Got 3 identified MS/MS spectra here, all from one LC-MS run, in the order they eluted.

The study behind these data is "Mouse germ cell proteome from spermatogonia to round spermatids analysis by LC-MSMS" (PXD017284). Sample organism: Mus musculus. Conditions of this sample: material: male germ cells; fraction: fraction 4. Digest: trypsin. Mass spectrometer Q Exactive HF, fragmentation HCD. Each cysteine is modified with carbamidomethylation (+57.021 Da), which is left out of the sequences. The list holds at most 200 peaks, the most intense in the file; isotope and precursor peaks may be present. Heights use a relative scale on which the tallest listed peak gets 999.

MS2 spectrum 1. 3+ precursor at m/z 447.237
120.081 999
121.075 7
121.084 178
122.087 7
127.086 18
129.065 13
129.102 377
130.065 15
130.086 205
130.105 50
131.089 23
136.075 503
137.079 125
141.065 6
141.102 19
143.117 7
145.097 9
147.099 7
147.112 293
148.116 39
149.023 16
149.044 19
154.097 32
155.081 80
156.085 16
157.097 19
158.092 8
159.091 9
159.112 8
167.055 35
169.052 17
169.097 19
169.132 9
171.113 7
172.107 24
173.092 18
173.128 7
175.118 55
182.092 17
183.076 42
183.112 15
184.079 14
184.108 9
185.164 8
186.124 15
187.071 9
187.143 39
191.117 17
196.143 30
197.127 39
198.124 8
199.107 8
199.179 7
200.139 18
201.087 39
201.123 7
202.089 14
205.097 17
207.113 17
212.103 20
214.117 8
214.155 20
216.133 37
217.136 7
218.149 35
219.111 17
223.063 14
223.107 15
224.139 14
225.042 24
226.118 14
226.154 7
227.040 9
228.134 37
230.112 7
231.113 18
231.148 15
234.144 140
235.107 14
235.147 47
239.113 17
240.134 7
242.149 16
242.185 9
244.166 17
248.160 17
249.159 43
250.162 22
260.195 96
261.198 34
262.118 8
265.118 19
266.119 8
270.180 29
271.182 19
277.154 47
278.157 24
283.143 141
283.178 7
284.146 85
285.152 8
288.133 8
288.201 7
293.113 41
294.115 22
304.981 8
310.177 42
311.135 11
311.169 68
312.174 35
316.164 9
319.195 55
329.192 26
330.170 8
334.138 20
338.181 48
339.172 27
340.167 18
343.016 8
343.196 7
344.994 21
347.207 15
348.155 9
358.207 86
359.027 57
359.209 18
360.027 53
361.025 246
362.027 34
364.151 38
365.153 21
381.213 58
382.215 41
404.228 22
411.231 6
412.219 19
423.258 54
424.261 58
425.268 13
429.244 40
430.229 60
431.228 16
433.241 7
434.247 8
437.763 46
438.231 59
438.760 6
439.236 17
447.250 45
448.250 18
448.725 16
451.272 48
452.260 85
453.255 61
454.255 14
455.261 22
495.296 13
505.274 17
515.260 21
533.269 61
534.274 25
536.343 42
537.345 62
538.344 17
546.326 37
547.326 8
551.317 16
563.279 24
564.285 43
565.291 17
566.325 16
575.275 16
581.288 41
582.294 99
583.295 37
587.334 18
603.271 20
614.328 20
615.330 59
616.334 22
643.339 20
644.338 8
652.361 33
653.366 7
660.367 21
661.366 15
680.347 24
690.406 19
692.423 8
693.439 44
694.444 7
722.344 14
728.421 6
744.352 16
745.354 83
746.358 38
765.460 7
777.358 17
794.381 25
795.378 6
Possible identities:
- KAFGEFNVQTAK (99%)
Annotation: F immonium 120.08, F immonium M+1 121.08, F immonium M+2 122.09, y1-H2O 129.10, y1-NH3 130.09, y1-H2O M+1 130.11, y1-NH3 M+1 131.09, y1 147.11, y1 M+1 148.12, b2-NH3 183.11, b2 200.14, y2-NH3 201.12, y2 218.15, y3 319.20, b3-H2O 329.19, internal FGE 334.14, b3 347.21, b4 404.23, y4-H2O 429.24, y4-NH3 430.23, y4-NH3 M+1 431.23, a5 505.27, b5-H2O 515.26, b5 533.27, b5 M+1 534.27, y5 546.33, y5 M+1 547.33, y6-NH3 643.34, y6-NH3 M+1 644.34, y6 660.37, y6 M+1 661.37, b7-NH3 777.36, b7 794.38, b7 M+1 795.38

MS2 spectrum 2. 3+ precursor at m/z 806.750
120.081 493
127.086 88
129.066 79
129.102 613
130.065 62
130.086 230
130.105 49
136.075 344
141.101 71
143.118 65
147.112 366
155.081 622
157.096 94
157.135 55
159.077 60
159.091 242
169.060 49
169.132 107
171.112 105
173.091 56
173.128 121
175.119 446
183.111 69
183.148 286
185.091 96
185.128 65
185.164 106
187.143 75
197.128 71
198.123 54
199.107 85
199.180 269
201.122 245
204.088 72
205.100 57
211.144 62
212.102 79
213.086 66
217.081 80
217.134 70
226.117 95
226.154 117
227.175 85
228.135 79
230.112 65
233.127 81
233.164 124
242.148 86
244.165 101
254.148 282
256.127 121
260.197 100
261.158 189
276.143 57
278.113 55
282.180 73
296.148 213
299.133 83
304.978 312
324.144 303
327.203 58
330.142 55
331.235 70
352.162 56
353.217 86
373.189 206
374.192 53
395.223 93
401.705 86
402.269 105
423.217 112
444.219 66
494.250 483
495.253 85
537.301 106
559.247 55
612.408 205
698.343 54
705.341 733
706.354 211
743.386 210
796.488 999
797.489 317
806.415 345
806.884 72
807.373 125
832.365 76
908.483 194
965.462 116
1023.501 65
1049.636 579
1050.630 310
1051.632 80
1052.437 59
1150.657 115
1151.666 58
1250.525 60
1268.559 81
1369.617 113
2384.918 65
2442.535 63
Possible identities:
- HWVAPGGPYSSETPGVPSPIAALK (99%)
Annotation: y1-H2O 129.10, y1-NH3 130.09, y1-H2O M+1 130.11, Y immonium 136.08, y1 147.11, W immonium 159.09, internal PGG 212.10, internal APG 226.12, internal PGV 254.15, internal TPG 256.13, y2 260.20, internal PIA 282.18, a2 296.15, b2 324.14, y3 331.24, internal PIAA 353.22, a3 395.22, b8++ 401.71, y4 402.27, b3 423.22, b4 494.25, b4 M+1 495.25, internal PSPIAA 537.30, internal PGGPYS 559.25, y6 612.41, b7 705.34, y8 796.49, y8 M+1 797.49, b9 965.46, y11 1049.64, y11 M+1 1050.63, y11 M+2 1051.63, b12 1268.56, b13 1369.62

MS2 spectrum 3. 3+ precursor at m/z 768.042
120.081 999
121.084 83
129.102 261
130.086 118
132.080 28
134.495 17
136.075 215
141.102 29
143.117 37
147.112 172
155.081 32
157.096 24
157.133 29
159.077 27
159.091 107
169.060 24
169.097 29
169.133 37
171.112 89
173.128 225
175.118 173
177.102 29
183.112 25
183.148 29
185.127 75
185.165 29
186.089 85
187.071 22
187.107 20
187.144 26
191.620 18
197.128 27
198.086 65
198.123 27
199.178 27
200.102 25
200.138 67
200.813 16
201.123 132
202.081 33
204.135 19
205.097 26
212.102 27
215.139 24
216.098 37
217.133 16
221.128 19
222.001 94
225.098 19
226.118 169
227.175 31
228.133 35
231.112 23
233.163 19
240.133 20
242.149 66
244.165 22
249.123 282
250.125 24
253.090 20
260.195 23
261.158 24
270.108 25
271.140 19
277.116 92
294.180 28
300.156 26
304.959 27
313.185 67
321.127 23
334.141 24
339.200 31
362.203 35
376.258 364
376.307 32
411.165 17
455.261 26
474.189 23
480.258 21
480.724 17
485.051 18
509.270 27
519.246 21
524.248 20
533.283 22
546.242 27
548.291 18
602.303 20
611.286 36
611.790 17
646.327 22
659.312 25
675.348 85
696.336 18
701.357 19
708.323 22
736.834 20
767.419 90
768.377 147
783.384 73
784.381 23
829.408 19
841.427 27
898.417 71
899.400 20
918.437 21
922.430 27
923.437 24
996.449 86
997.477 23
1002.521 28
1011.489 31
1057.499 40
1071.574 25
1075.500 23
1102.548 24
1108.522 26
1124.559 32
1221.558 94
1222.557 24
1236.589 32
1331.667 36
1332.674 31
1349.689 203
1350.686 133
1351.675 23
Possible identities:
- FEGTGFSNIPQLIDHHFNTK (99%)
Annotation: F immonium 120.08, F immonium M+1 121.08, y1-H2O 129.10, y1-NH3 130.09, y1 147.11, internal GTG-H2O 198.09, internal GTG 216.10, a2 249.12, a2 M+1 250.13, b2 277.12, b3 334.14, internal IPQ 339.20, y3 362.20, b5-H2O 474.19, y4 509.27, y5 646.33, y11++ 675.35, y6 783.38, y6 M+1 784.38, y7 898.42, y8 1011.49, y11-H2O 1331.67, y11-H2O M+1 1332.67, y11 1349.69, y11 M+1 1350.69